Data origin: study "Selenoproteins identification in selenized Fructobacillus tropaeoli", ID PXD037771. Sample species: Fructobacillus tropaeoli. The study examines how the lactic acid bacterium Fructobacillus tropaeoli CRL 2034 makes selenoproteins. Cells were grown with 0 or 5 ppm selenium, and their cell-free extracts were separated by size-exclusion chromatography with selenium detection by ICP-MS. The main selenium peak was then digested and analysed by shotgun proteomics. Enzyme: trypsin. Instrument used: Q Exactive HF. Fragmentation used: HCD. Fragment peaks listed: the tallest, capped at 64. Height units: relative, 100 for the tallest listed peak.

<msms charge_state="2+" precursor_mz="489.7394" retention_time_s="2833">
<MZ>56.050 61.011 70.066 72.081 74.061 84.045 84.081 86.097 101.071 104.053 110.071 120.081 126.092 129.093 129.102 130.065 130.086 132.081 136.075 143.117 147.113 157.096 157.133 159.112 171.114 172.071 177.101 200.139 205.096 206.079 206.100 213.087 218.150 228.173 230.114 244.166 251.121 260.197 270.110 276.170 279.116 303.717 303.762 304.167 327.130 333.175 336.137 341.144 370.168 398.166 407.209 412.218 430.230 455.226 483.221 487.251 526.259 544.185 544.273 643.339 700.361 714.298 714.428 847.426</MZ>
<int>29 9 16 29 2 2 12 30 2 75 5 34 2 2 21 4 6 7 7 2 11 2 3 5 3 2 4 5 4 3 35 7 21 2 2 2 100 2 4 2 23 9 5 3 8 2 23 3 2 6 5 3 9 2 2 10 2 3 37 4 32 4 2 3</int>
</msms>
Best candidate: MFGVGGPDAK
Est. probability: 0.99
Other candidates: none
Mods: none
Molecular formula: C43H67N11O13S
Intensity explained: 72%
Bond coverage: 9 of 9
Source protein: Threonine dehydrogenase or Mannitol dehydrogenase (Mdh) (FTRO_0013510, A0A3F3GZ18)
Location: 254-263
Ion assignments: 70.066 = P immonium; 72.081 = V immonium; 84.081 = K-NH3 immonium; 104.053 = M immonium; 120.081 = F immonium; 129.102 = y1-H2O; 130.086 = y1-NH3; 147.113 = y1; 157.096 = GV internal; 177.101 = FG-CO internal; 200.139 = y2-H2O; 205.096 = FG internal; 213.087 = PD internal; 218.150 = y2; 251.121 = a2; 270.110 = GPD internal; 279.116 = b2; 304.167 = FGV internal; 327.130 = GGPD internal; 333.175 = y3; 336.137 = b3; 341.144 = GPDA internal; 412.218 = y4-H2O; 430.230 = y4; 487.251 = y5; 526.259 = y6-H2O; 544.273 = y6; 643.339 = y7; 700.361 = y8; 847.426 = y9